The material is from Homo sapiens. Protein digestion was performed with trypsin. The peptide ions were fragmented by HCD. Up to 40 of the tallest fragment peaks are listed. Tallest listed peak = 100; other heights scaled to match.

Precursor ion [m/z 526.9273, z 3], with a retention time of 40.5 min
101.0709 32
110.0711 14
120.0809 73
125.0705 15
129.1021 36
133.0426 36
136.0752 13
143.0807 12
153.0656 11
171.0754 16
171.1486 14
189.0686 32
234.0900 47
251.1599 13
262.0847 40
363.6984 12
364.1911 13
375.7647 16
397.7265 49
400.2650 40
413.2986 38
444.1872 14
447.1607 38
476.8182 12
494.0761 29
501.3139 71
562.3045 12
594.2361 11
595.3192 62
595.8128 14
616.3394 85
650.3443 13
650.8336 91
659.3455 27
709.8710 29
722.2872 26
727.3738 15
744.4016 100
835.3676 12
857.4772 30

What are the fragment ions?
{"101.0709": "immonium Q", "120.0809": "immonium F", "129.1021": "y1-H2O+", "133.0426": "a1+", "234.0900": "a2+", "251.1599": "y4++", "262.0847": "b2+", "363.6984": "y6-H2O++", "364.1911": "y6-NH3++", "400.2650": "y3+", "447.1607": "b4+", "501.3139": "y4+", "594.2361": "b5+", "595.3192": "y10++", "616.3394": "y5+", "650.3443": "y11-H2O++", "650.8336": "y11-NH3++", "659.3455": "y11++", "709.8710": "y12++", "722.2872": "b6+", "727.3738": "y6-NH3+", "744.4016": "y6+", "835.3676": "b7+", "857.4772": "y7+"}

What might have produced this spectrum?
- C(cam)TQGFQLQDTPRK - near certain

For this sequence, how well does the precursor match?
The computed m/z is 526.9280; the error is therefore -1.2 ppm.

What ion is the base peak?
m/z 744.4016 = y6+; the last 6 residues (QDTPRK), charge 1+.